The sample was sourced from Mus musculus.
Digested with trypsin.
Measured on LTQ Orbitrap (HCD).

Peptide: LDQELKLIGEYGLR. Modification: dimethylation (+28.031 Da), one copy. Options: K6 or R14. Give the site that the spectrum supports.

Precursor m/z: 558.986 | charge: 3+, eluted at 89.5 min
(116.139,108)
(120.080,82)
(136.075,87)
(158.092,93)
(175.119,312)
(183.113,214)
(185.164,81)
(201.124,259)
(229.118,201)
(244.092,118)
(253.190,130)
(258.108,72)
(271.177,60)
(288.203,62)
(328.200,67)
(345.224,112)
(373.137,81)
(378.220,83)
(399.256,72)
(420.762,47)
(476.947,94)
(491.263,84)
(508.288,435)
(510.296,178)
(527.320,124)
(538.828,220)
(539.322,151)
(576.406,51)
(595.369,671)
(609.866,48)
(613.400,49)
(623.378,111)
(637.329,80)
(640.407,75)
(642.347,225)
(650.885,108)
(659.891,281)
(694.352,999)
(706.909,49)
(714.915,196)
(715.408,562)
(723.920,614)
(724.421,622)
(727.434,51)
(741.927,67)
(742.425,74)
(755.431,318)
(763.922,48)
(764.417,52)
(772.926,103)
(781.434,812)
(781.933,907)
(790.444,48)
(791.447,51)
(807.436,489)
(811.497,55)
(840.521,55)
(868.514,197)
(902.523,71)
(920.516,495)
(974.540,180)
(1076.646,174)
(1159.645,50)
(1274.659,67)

Localization to K6 is in line with y6 at 694.352, y7 at 807.436 and y8 at 920.516; localization to R14 is not. The modification is assigned to K6: LDQELK(me2)LIGEYGLR.

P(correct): 90%
Annotation:
y6: 694.352
y13++ isotope: 781.933
y13++: 781.434
y10++: 595.369
y12++ isotope: 724.421
y12++: 723.920
y12-NH3++: 715.408
y8: 920.516
y7: 807.436
y4: 508.288
b6: 755.431
y1: 175.119
y11++: 659.891
a2: 201.124
y9++: 538.828
b2: 229.118
b7: 868.514
y12-H2O++: 714.915
y9: 1076.646
internal QELK(me2): 527.320
internal DQ: 244.092
y3: 345.224
y11-H2O++: 650.885
y13-NH3++: 772.926
y1-NH3: 158.092
imm Y: 136.075
y4-NH3: 491.263
b6++: 378.220
internal DQE: 373.137
y5: 637.329
internal QE: 258.108
y3-NH3: 328.200
y2: 288.203
y2-NH3: 271.177
a7: 840.521
a6: 727.434